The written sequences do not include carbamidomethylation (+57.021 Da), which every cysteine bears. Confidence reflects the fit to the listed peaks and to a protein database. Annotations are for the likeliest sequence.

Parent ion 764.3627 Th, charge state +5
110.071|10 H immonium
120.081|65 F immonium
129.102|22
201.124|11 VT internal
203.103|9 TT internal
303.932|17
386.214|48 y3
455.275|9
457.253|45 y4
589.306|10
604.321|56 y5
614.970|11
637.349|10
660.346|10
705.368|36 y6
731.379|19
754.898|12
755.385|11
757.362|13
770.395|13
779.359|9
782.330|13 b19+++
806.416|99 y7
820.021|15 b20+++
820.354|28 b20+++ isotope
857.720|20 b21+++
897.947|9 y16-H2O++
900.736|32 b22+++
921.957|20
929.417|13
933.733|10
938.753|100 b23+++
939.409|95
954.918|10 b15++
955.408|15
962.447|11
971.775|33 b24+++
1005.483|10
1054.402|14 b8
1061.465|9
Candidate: CFICDSRDPYHETLNPDSHLIENVVTTFAPNR
P(correct): 90%
Calculated monoisotopic mass: 3816.7624 Da
Explained intensity: 65%
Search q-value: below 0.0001
Neutral mass: 3816.777 Da
Order taken from the database: C1-D8, P9-N15, P16-H19, P30-R32

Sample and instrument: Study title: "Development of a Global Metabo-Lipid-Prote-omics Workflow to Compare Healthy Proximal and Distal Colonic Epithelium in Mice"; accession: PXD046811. Sample origin: Mus musculus. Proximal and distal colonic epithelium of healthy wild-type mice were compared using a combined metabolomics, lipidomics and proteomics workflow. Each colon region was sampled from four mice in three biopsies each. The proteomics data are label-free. Conditions of this sample: genotype: wild type; health: healthy. Proteins were proteolysed with trypsin. The peptide ions were fragmented by HCD; the mass spectrometer was Q Exactive HF-X.